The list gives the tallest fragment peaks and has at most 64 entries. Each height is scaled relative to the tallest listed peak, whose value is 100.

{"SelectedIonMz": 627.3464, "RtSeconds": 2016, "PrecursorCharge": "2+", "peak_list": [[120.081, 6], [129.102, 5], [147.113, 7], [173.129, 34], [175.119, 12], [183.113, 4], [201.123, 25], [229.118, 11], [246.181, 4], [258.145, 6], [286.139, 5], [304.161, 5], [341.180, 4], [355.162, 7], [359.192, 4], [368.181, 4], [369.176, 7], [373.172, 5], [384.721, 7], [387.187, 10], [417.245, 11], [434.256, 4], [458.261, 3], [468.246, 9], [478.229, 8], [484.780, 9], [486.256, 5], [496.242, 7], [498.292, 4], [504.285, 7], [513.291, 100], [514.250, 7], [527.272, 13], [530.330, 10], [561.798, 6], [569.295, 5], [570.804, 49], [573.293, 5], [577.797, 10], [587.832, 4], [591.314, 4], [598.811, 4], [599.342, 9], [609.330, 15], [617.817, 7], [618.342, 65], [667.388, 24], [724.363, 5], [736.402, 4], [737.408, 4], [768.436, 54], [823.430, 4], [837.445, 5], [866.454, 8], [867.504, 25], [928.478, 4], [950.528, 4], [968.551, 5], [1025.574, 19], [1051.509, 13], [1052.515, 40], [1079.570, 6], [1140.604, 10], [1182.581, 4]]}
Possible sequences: {"IDGTVTHLLER": "99%"}
PTMs: none
Formula: C54H92N16O18
Theoretical neutral mass: 1252.6776 Da
Mass error: +0.6 ppm
Bond coverage: 10 of 10
Order taken from the database: none
Matched peaks: 513.29: y9++ | 618.34: p-H2O++ | 768.44: y6 | 570.80: y10++ | 867.50: y7 | 201.12: a2 | 667.39: y5 | 1025.57: y9 | 175.12: y1 | 417.25: y3 | 229.12: b2 | 1140.60: y10 | 530.33: y4 | 387.19: b4 | 468.25: b5-H2O | 484.78: y8++ | 369.18: b4-H2O | 504.29: y9-H2O++ | 384.72: y6++ | 561.80: y10-H2O++ | 258.15: a3 | 1079.57: b10 | 304.16: y2 | 968.55: y8 | 486.26: b5 | 837.45: b8 | 286.14: b3 | 724.36: b7 | 373.17: DGTV internal | 569.30: b6-H2O | 434.26: y7++ | 950.53: b9 | 359.19: a4 | 458.26: a5

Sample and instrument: Experimental condition: run type: standard. How were the ions fragmented? By HCD. Sample: chemically synthesised peptides.